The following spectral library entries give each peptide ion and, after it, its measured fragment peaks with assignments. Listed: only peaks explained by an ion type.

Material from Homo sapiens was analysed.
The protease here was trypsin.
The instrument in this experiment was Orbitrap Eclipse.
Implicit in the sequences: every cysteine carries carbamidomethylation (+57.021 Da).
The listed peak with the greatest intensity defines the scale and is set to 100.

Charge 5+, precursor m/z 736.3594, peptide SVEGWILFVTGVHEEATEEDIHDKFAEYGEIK
159.092 18 imm W
159.113 100 a(2)
187.108 41 b(2)
199.180 9 internal-IL-CO
216.113 5 internal-GW-CO
219.149 9 internal-FV-CO
227.175 6 internal-IL
233.165 12 internal-LF-CO
244.108 21 internal-GW
247.144 4 internal-FV
260.197 12 y(2)
261.160 9 internal-LF
272.176 11 internal-WI-CO
300.171 7 internal-WI
316.150 9 b(3)
355.140 8 internal-EGW-H2O
357.192 16 internal-GWI
373.151 18 internal-EGW
373.172 5 b(4)
486.235 9 internal-EGWI
531.256 11 a(5)
541.240 8 b(5)-H2O
559.251 6 b(5)
609.324 6 y(5)
654.325 7 b(6)-H2O
668.830 8 y(11)++
672.335 8 b(6)
725.372 13 y(12)++
732.958 6 precursor-NH3^5
733.157 4 precursor-NH3^5 isotope
733.358 7 precursor-NH3^5 2nd isotope
797.361 8 y(20)+++
809.403 4 y(7)
847.407 6 y(14)++
849.394 15 y(22)+++
883.076 35 y(23)+++
916.099 59 y(24)+++
956.472 5 y(8)
965.122 87 y(25)+++
1002.816 43 y(26)+++
1040.511 15 y(27)+++
1040.845 36 y(27)+++ isotope
1062.489 6 y(18)++
1084.567 7 y(9)
1127.012 6 y(19)++
1195.541 15 y(20)++
1199.592 5 y(10)
1273.589 4 y(22)++
1324.109 6 y(23)++
ID confidence: 99%

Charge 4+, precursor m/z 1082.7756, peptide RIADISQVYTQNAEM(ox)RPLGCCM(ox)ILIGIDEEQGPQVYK
245.076 6 internal-DE
310.176 54 y(2)
409.245 9 y(3)
415.182 8 internal-GIDE
456.256 11 b(4)
523.784 11 b(9)++
574.309 9 b(10)++
634.356 25 y(5)
653.316 6 y(11)++
681.832 10 y(12)++
691.377 55 y(6)
730.876 14 b(13)++
731.380 18 b(13)++ isotope
738.371 8 y(13)++
738.873 9 y(13)++ isotope
784.431 13 b(7)
794.914 6 y(14)++
795.395 8 b(14)++
802.411 8 y(7)-NH3
819.435 12 y(7)
820.438 12 y(7) isotope
876.400 8 b(22)+++
876.732 19 b(22)+++ isotope
883.498 20 b(8)
914.092 8 b(23)+++
914.427 22 b(23)+++ isotope
938.454 12 b(16)-NH3++
946.968 22 b(16)++
951.787 10 b(24)+++
952.122 20 b(24)+++ isotope
989.484 10 b(25)+++
1008.491 7 b(26)+++
1008.827 17 b(26)+++ isotope
1052.034 24 b(18)++
1077.520 16 y(9)
1078.526 18 precursor-NH3++++
1080.544 10 b(19)++
1160.558 12 b(20)++
1192.547 70 y(10)
1232.249 8 b(32)+++
1240.571 9 b(21)++
1305.631 14 y(11)
1314.094 26 b(22)++
1340.305 14 b(35)+++
1344.643 8 y(12)-H2O
1345.634 15 y(12)-NH3
1362.653 100 y(12)
1370.634 26 b(23)++
1427.177 32 b(24)++
1475.733 39 y(13)
1483.718 37 b(25)++
1512.233 14 b(26)++
1588.817 8 y(14)
1589.821 10 y(14) isotope
ID confidence: 99%

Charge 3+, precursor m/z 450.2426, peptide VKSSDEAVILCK
227.175 7 internal-IL
274.122 10 internal-LC
307.143 57 y(2)
387.205 7 internal-ILC
420.228 52 y(3)
517.261 8 b(5)
533.312 100 y(4)
628.294 8 b(6)-H2O
632.380 23 y(5)
646.304 18 b(6)
699.330 10 b(7)-H2O
717.341 68 b(7)
798.398 8 b(8)-H2O
816.409 18 b(8)
ID confidence: 99%